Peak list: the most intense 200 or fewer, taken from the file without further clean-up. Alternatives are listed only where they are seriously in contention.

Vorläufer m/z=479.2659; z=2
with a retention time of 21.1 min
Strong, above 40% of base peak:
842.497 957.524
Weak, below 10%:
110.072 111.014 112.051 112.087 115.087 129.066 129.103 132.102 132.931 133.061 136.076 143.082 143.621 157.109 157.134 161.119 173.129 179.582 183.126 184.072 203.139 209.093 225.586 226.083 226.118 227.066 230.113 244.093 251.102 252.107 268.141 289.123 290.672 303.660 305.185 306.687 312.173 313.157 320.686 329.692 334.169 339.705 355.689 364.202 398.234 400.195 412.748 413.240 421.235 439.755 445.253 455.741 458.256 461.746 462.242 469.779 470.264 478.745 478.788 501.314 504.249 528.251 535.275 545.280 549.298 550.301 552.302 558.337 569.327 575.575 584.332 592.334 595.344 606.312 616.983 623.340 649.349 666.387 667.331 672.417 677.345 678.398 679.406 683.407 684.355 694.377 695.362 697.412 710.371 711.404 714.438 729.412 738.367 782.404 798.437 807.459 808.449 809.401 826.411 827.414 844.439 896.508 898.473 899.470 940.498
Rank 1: DQRGARAAL 0.90
Share of listed intensity explained: 84%; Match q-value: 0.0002; Protein match: Solute carrier family 67 member A1 (SLC67A1, Q96BI1); Taxon: Homo sapiens; Stretches of unproven order: none
Explained peaks: parent 957.524; y8 842.497; y6 558.337; b7-NH3 738.367; b8-NH3 809.401; y7-NH3 697.412; b6 684.355; y8-NH3++ 413.240; y7 714.438; parent-H2O++ 470.264; y1 132.102; y2 203.139; b6-NH3 667.331; b3 400.195; b2 244.093; b6-NH3++ 334.169; b2-NH3 227.066; b5 528.251; b2-H2O 226.083; y5 501.314; imm R-NH3 112.087

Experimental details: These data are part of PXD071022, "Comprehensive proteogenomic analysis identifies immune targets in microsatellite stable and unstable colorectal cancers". The sample analysed here came from Homo sapiens. Conditions of this sample: material: primary tumor tissue (colon); clinical group: colorectal adenocarcinoma; extract: HLA class I peptides (W6/32 immunoprecipitation). The samples were not digested with a protease. Instrument used: Orbitrap Ascend.